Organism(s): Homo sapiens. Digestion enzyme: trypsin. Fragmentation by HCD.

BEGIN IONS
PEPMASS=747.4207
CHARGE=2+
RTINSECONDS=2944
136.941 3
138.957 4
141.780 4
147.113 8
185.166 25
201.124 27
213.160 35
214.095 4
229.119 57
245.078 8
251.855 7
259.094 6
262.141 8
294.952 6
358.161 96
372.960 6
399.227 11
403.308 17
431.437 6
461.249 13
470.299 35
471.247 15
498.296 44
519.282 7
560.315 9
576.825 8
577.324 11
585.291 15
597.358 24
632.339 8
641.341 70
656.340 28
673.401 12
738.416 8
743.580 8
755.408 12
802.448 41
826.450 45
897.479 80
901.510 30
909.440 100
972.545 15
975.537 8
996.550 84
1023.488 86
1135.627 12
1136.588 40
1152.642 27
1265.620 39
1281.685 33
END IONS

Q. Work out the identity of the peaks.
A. y1 = 147.113 | a2 = 185.166 | b2 = 213.160 | y2 = 262.141 | b4 = 399.227 | a5 = 470.299 | b5 = 498.296 | y5 = 519.282 | y12(2+) = 576.825 | y12(2+) 13C = 577.324 | b6 = 597.358 | y13-H2O(2+) = 632.339 | y13(2+) = 641.341 | y6 = 656.340 | prec-H2O(2+) = 738.416 | y7 = 755.408 | y8 = 826.450 | y9 = 897.479 | y10 = 996.550 | y12-NH3 = 1135.627 | y12 = 1152.642 | y13 = 1281.685

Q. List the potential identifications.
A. VLEGVVAAVHASVDK (0.99)

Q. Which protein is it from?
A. NBAS subunit of NRZ tethering complex (NBAS, A2RRP1), residues 2064 to 2078.

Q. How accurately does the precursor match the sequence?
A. By calculation the m/z is 747.4197, which means an error of +1.3 ppm.

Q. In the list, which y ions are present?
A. y1, y2, y5, y6, y7, y8, y9, y10, y12 and y13.

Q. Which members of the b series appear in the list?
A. b2, b4, b5 and b6.